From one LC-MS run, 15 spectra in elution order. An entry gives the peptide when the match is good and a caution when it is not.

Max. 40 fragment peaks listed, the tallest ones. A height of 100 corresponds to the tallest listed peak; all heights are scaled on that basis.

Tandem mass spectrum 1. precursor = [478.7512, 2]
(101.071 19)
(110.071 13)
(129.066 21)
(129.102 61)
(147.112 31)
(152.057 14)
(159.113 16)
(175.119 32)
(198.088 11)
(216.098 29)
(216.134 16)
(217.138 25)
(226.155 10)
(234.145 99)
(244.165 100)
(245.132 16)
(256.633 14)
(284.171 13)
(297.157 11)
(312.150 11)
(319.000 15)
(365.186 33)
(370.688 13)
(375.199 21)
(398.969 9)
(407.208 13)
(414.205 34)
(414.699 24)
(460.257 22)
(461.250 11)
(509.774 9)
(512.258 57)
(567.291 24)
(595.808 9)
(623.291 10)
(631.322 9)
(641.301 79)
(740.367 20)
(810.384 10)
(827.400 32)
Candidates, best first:
  KNFPADHK, very likely
Fragment matches: 147.112: y1, 284.171: y2, 567.291: y5, 414.699: y7^2, 810.384: b7, 129.102: y1-H2O, 110.071: immonium H
Another precursor seems to contribute: GASVEHAER, charge 2, m/z 478.23; its peaks: 129.066: b2, 175.119: y1, 216.098: b3, 375.199: y3, 512.258: y4, 641.301: y5, 740.367: y6, 827.400: y7

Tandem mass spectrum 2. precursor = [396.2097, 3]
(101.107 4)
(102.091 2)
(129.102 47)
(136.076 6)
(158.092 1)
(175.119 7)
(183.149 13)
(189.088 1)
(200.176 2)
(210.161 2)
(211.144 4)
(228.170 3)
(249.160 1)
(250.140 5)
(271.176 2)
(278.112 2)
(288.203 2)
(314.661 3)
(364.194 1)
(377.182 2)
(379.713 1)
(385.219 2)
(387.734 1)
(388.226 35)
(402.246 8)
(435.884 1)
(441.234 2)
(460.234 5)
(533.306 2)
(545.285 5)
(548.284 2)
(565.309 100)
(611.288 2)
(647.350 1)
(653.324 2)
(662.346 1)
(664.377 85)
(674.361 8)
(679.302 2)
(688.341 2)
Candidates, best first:
  RRADEVPGMR, very likely
Fragment matches: 175.119: y1, 460.234: y4, 688.341: y6, 250.140: b4^2, 314.661: b5^2, 364.194: b6^2, 441.234: b8^2, 158.092: y1-NH3, 611.288: b5-NH3

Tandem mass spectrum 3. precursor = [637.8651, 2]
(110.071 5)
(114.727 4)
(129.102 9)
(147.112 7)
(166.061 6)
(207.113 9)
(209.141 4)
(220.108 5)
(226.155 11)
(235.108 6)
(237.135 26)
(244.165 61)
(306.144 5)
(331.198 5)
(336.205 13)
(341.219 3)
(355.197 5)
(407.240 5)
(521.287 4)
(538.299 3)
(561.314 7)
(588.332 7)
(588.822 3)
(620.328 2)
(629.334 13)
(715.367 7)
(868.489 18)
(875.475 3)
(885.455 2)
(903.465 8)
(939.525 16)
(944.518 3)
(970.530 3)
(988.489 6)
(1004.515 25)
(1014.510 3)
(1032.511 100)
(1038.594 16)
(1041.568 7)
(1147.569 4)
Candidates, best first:
  VHVAPLQQAPSK, very likely
  VHVAPLQQASPK, long shot
Fragment matches, taking the likeliest candidate: 147.112: y1, 331.198: y3, 868.489: y8, 939.525: y9, 1038.594: y10, 588.332: y11^2, 237.135: b2, 336.205: b3, 407.240: b4, 129.102: y1-H2O, 209.141: a2, 538.299: int PLQQA, 110.071: immonium H
Another precursor seems to contribute: SFAVRPSGTEPK, charge 2, m/z 638.34; its peaks: 235.108: b2, 244.165: y2, 306.144: b3, 561.314: b5, 715.367: y7, 903.465: b9, 970.530: y9, 1032.511: b10, 1041.568: y10

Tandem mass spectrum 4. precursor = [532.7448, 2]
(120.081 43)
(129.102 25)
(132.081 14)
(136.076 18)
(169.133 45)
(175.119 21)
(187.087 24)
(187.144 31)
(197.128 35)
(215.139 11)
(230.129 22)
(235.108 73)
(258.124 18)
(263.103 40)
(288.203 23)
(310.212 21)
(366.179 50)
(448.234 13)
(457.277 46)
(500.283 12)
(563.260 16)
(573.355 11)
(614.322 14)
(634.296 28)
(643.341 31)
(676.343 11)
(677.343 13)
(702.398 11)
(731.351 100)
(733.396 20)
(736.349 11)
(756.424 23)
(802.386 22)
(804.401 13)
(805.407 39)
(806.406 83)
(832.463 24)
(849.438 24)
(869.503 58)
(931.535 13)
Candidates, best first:
  DFAPADCAVR, near certain
Fragment matches: 175.119: y1, 448.234: y4, 563.260: y5, 634.296: y6, 731.351: y7, 366.179: y7^2, 802.386: y8, 263.103: b2, 235.108: a2, 120.081: immonium F

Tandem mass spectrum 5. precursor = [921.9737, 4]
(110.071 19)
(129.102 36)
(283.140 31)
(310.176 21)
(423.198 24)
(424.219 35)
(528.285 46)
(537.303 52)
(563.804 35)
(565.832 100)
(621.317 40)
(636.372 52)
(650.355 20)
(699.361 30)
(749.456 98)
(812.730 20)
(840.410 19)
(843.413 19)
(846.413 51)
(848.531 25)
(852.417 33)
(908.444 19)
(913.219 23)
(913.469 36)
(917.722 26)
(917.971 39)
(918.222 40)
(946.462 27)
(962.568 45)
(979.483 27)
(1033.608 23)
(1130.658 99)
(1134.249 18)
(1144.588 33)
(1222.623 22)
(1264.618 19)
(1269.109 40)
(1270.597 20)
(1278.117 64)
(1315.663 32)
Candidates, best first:
  DGIHKVNYKADGVTYDREAFSSTPANVLVLNYK, very likely
Fragment matches: 310.176: y2, 424.219: y3, 537.303: y4, 636.372: y5, 749.456: y6, 848.531: y7, 962.568: y8, 1033.608: y9, 1130.658: y10, 565.832: y10^2, 1144.588: y20^2, 1222.623: y22^2, 1315.663: y24^2, 423.198: b4, 650.355: b6, 528.285: b9^2, 563.804: b10^2, 621.317: b11^2, 699.361: b13^2, 1278.117: b23^2, 852.417: b23^3, 908.444: b25^3, 946.462: b26^3, 979.483: b27^3, 129.102: y1-H2O, 1269.109: b23-H2O^2, 917.722: p-NH3^4, 283.140: int PAN, 110.071: immonium H, 917.971: p-NH3^4 iso1, 918.222: p-NH3^4 iso2

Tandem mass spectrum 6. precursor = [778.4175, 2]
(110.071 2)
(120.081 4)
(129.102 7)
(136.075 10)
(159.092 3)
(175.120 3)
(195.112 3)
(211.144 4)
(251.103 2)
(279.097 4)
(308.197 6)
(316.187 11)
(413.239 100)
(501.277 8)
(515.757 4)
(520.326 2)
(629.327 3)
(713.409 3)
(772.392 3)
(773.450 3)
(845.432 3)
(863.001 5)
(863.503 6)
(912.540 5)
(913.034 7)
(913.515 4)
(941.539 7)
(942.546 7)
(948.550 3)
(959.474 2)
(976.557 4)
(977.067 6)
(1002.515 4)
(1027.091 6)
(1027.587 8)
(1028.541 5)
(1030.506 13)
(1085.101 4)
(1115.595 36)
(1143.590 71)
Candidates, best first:
  GQAFRDAVNALPPLS, very likely
Fragment matches: 316.187: y3, 413.239: y4, 845.432: b8, 959.474: b9, 1030.506: b10, 515.757: b10^2, 1143.590: b11, 863.503: y9-H2O, 1002.515: a10, 1115.595: a11, 195.112: int PP, 211.144: int LP, 308.197: int LPP, 120.081: immonium F

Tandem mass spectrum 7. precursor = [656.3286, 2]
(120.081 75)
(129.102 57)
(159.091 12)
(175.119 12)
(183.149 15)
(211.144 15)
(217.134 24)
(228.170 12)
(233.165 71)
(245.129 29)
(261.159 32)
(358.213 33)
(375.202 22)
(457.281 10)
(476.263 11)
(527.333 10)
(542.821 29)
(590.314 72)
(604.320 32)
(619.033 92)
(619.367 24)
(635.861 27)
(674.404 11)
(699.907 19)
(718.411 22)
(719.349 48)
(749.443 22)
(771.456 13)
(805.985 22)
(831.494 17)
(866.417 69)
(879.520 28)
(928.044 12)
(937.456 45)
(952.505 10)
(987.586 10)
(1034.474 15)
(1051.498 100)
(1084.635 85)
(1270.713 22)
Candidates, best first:
  FLNAFDQAMVR, near certain
Fragment matches: 175.119: y1, 476.263: y4, 604.320: y5, 719.349: y6, 866.417: y7, 937.456: y8, 1051.498: y9, 261.159: b2, 375.202: b3, 1034.474: y9-NH3, 233.165: a2, 120.081: immonium F
Another precursor seems to contribute: IPFIVKWPGVIKPGTTSK, charge 3, m/z 656.73; its peaks: 211.144: b2, 358.213: b3, 590.314: y6, 718.411: y7, 831.494: y8, 987.586: y10, 1084.635: y11, 1270.713: y12

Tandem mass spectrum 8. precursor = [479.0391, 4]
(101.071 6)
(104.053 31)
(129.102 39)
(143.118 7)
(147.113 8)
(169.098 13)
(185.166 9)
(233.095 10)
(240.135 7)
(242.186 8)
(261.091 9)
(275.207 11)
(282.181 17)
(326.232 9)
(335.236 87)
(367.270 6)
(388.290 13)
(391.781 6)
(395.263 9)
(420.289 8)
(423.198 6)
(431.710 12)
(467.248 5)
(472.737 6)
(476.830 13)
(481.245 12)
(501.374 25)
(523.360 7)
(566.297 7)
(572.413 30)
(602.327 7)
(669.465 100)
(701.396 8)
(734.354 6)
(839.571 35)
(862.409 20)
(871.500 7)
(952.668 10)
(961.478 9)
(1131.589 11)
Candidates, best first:
  MEKPFTQVLGLPALLKK, near certain
Fragment matches: 147.113: y1, 275.207: y2, 388.290: y3, 501.374: y4, 572.413: y5, 669.465: y6, 335.236: y6^2, 391.781: y7^2, 839.571: y8, 420.289: y8^2, 476.830: y9^2, 261.091: b2, 734.354: b6, 862.409: b7, 431.710: b7^2, 961.478: b8, 481.245: b8^2, 1131.589: b10, 566.297: b10^2, 129.102: y1-H2O, 423.198: b7-NH3^2, 233.095: a2, 169.098: int PA, 242.186: int LK, 282.181: int LPA, 395.263: int LPAL, 523.360: int PALLK, 101.071: immonium Q, 104.053: immonium M

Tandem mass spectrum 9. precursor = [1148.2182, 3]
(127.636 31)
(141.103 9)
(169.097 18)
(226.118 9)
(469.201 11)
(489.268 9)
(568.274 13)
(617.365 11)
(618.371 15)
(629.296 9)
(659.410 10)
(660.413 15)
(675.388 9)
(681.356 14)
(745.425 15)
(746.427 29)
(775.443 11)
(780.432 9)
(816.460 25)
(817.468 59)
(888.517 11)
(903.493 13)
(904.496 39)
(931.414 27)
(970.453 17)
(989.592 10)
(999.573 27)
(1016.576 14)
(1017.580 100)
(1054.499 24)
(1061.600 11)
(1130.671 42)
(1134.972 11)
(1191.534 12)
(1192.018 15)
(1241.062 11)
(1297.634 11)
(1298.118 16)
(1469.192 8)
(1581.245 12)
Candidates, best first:
  APIPQNEVLVIDEYPMGEYTNVGHFNGPEGR, very likely
Fragment matches: 629.296: y6, 970.453: y9, 931.414: y17^2, 1134.972: y20^2, 1191.534: y21^2, 1241.062: y22^2, 1581.245: y28^2, 1054.499: y28^3, 169.097: b2, 1061.600: b10, 141.103: a2

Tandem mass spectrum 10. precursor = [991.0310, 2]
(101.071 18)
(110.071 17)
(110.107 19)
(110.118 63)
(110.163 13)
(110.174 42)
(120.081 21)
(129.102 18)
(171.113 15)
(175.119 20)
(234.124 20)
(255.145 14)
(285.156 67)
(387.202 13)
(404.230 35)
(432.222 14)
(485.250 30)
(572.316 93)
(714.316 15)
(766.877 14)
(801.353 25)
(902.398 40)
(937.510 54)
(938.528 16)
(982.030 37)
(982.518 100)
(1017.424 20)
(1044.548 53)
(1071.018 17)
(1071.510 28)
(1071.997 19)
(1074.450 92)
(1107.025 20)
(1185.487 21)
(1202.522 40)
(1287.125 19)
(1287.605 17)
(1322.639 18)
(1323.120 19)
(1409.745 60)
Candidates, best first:
  RGIEIGPVDMLIDSNVPR, toss-up
Fragment matches: 175.119: y1, 572.316: y5, 1044.548: y9, 937.510: b9, 1409.745: b13, 255.145: y2-NH3, 982.030: p-H2O^2, 982.518: p-NH3^2
Another precursor seems to contribute: LGNFPDDITADRVVAQHNYMSGLGALQGDTSNDYFR, charge 4, m/z 990.22; its peaks: 171.113: b2, 285.156: b3, 432.222: b4, 485.250: y3, 714.316: y5, 801.353: y6, 902.398: y7, 1017.424: y8, 1074.450: y9

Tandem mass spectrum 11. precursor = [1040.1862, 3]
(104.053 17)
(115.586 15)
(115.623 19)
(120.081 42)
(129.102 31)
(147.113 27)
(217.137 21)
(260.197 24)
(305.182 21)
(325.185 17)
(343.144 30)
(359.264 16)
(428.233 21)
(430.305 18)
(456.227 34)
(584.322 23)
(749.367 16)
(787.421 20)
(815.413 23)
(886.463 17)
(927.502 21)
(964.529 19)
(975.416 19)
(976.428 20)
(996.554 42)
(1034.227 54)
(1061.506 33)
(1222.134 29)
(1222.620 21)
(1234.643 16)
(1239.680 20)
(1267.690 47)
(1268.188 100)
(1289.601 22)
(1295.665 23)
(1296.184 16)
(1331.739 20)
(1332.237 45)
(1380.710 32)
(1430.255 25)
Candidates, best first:
  DGKGVMNIGSGGMVLAQTLDLGQNWDGVSAK, toss-up
Fragment matches: 147.113: y1, 305.182: y3, 1061.506: y10, 1289.601: y12, 815.413: b8, 129.102: y1-H2O, 104.053: immonium M

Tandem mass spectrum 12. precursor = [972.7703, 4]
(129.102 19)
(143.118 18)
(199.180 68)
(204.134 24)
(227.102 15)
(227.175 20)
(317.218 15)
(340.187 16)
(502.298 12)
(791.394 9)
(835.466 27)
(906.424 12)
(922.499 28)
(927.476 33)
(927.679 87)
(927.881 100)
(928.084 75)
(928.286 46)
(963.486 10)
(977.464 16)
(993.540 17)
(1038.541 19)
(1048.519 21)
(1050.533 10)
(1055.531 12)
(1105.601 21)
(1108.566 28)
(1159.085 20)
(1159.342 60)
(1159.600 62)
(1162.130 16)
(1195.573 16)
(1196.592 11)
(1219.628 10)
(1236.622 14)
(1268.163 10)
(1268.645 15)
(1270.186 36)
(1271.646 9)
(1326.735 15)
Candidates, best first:
  GITEGVDVELHKVGLHLINANITDIQDASGYINALGK, very likely
Fragment matches: 204.134: y2, 317.218: y3, 502.298: y5, 835.466: y8, 922.499: y9, 993.540: y10, 1108.566: y11, 1236.622: y12, 1105.601: b21^2, 1162.130: b22^2, 1270.186: b24^2, 1326.735: b25^2, 129.102: y1-H2O, 143.118: a2

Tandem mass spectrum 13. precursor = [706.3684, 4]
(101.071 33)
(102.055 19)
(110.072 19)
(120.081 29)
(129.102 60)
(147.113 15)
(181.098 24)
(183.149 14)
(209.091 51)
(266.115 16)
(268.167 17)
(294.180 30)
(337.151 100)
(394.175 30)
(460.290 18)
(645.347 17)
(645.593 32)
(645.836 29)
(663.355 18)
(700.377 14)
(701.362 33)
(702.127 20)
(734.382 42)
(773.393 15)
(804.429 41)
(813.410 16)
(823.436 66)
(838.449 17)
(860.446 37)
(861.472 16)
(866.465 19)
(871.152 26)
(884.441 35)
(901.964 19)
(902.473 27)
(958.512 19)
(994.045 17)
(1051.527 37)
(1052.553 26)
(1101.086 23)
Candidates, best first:
  EPQGPLVDAIKEKFGSLEAMMKEFK, very likely
Fragment matches: 147.113: y1, 294.180: y2, 813.410: y6, 884.441: y7, 773.393: y13^2, 901.964: y15^2, 958.512: y16^2, 1051.527: y18^2, 701.362: y18^3, 1101.086: y19^2, 734.382: y19^3, 804.429: y21^3, 823.436: y22^3, 129.102: y1-H2O, 209.091: b2-H2O, 337.151: b3-H2O, 394.175: b4-H2O, 102.055: a1, 268.167: int GPL, 101.071: immonium Q, 120.081: immonium F, 902.473: y15^2 iso1

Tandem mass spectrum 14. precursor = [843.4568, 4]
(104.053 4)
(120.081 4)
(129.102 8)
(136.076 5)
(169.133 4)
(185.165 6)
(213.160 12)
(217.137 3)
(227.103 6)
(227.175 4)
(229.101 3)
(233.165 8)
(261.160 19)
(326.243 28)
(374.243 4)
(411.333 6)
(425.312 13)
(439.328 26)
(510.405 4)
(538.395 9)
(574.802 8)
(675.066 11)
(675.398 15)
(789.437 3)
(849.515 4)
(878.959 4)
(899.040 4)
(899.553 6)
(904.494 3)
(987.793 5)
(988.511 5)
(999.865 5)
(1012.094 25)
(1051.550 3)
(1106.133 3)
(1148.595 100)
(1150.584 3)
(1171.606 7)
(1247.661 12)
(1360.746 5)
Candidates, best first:
  IFIPMLGDDSASTPEVQLNLAELIAKEIKSK, toss-up
Fragment matches: 849.515: y15^2, 899.040: y16^2, 1012.094: y18^2, 675.066: y18^3, 1106.133: y20^2, 999.865: y28^3, 261.160: b2, 374.243: b3, 129.102: y1-H2O, 899.553: y8-NH3, 233.165: a2, 104.053: immonium M, 120.081: immonium F, 675.398: y18^3 iso1

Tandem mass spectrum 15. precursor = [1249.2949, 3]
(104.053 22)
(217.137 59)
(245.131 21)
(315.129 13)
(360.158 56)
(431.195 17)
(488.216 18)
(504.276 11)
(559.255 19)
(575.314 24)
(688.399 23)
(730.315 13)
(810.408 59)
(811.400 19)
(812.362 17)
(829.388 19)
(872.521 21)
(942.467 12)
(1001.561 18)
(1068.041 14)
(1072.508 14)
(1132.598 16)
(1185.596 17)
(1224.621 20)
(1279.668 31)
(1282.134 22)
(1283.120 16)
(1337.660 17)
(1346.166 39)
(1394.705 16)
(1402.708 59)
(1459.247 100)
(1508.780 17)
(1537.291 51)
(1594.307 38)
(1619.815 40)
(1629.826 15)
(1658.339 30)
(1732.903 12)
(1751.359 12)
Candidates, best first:
  MLDAGANGVLLQDELARMDIPQDFMEAILALRTD, near certain
Fragment matches: 504.276: y4, 575.314: y5, 688.399: y6, 872.521: y8, 1001.561: y9, 1132.598: y10, 1279.668: y11, 1394.705: y12, 1619.815: y14, 810.408: y14^2, 1732.903: y15, 1068.041: y18^2, 1224.621: y21^2, 1282.134: y22^2, 1346.166: y23^2, 1402.708: y24^2, 1459.247: y25^2, 1508.780: y26^2, 1537.291: y27^2, 1594.307: y28^2, 1629.826: y29^2, 1658.339: y30^2, 1751.359: y32^2, 245.131: b2, 360.158: b3, 431.195: b4, 488.216: b5, 559.255: b6, 730.315: b8, 829.388: b9, 942.467: b10, 1337.660: y23-NH3^2, 812.362: b9-NH3, 217.137: a2, 315.129: int DAGA, 104.053: immonium M

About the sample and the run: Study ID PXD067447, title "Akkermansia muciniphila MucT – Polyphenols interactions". Sampled organism(s): Akkermansia muciniphila ATCC BAA-835. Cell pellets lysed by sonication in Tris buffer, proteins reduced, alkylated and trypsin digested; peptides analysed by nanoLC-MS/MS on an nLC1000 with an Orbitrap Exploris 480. Experimental condition: strain: MucT (ATCC BAA-835); material: cells; medium: basal medium; treatment: vehicle control; time: 12 h. Cleavage enzyme: trypsin. Acquisition details: instrument Orbitrap Exploris 480, fragmentation HCD.